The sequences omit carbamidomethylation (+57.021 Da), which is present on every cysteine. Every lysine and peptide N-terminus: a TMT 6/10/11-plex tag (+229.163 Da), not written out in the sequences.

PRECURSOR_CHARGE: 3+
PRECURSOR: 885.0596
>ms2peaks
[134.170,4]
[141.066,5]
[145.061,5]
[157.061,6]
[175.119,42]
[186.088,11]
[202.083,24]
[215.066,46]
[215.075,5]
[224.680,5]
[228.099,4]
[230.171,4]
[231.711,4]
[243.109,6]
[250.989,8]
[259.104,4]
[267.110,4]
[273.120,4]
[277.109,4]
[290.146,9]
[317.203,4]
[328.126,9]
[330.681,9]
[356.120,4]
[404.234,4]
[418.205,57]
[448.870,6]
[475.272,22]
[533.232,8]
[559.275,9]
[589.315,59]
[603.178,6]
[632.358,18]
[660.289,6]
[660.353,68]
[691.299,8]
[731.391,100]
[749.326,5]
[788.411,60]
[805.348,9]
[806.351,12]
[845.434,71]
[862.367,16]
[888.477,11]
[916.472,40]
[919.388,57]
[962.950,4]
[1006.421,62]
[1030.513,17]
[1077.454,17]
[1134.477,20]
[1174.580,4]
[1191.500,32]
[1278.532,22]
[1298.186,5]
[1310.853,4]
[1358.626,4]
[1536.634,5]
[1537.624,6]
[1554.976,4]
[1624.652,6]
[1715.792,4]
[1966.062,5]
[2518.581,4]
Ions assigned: 175.119 = y1+ | 290.146 = y2+ | 418.205 = y3+ | 533.232 = y4+ | 691.299 = y6+ | 805.348 = y8+ | 862.367 = y9+ | 919.388 = y10+ | 1006.421 = y11+ | 1077.454 = y12+ | 1134.477 = y13+ | 1191.500 = y14+ | 1278.532 = y15+ | 1536.634 = y19+ | 317.203 = b1+ | 404.234 = b2+ | 475.272 = b3+ | 589.315 = b4+ | 660.353 = b5+ | 731.391 = b6+ | 788.411 = b7+ | 845.434 = b8+ | 916.472 = b9+ | 1030.513 = b10+ | 273.120 = y2-NH3+ | 1358.626 = b15-NH3+ | 632.358 = a5+ | 888.477 = a9+ | 145.061 = int. SG | 186.088 = int. AN | 202.083 = int. NS | 243.109 = int. GAN | 259.104 = int. NSG | 230.171 = intact tag
Best hit: SSANAAGGANSGGGSSGGASGGGGGTDQDR
Conf.: very high, 99%
Modifications: only the fixed ones | Calculated mass: 2652.1559 Da | Error: +0.4 ppm | Share of listed intensity explained: 82% | Bonds covered: 24 of 29 | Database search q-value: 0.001

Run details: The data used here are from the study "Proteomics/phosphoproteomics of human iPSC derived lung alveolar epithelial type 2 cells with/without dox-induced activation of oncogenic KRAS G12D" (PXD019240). The sample comes from Homo sapiens. Recorded for this sample: strain: iPSC line with NKX2-1 GFP and SFTPC tdTomato reporters; material: iPSC-derived alveolar epithelial type 2 cells; genotype: doxycycline-inducible KRAS G12D in AAVS1; extract: whole proteome; tmt mix: doxycycline vs vehicle. Digested with trypsin. The instrument in this experiment was Q Exactive HF-X. Where isotope peaks gave a fragment's charge, it was converted to its singly charged m/z.